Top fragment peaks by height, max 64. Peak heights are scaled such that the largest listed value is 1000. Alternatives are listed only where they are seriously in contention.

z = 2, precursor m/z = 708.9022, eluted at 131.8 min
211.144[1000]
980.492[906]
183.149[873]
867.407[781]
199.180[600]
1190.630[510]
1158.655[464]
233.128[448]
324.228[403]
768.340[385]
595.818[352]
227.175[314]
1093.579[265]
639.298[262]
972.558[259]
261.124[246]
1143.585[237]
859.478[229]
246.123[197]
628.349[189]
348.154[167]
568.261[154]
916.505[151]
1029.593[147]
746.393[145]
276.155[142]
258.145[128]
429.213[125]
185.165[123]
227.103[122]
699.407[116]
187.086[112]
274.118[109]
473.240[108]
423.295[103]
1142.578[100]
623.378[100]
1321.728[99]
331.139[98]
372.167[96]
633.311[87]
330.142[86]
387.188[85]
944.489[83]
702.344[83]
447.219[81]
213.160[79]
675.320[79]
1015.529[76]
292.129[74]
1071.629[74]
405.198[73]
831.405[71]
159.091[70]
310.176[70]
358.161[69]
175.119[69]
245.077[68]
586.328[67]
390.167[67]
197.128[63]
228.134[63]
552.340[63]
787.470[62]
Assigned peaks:
ion	m/z
y2	276.155
y3	405.198
y4	568.261
y5	639.298
y6	768.340
y7	867.407
y8	980.492
y9	1093.579
y10	1190.630
y10++	595.818
b2	227.175
b3	324.228
y2-H2O	258.145
y3-H2O	387.188
a2	199.180
LP-CO internal	183.149
IV-CO internal	185.165
LP internal	211.144
IV internal	213.160
PLIV internal	423.295
PLIVE internal	552.340
PLIVEA internal	623.378
Match: ILPLIVEAYEEK 99%
PTMs: none; Elemental formula: C67H109N13O20; Calculated mass: 1415.7912 Da; Precursor error: -0.9 ppm; Matched intensity: 59%; Cleavages seen: 9 of 11; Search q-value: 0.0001; Source protein: Ferrous iron transport protein B (feoB, O67296); Species: Aquifex aeolicus; Neutral mass: 1415.790 Da; Order not shown by the fragments: E11-K12

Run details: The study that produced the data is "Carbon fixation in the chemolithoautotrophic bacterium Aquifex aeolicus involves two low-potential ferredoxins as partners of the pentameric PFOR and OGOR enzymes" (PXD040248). In terms of species, the sample is from Aquifex aeolicus. The sample: strain: VF5; material: cells; medium: SME mineral medium with thiosulfate under H2/CO2; time: late exponential phase; extract: total protein extract (5% SDS), S-Trap digestion. The peptides result from digestion with trypsin. Run on Q Exactive, fragmented with HCD.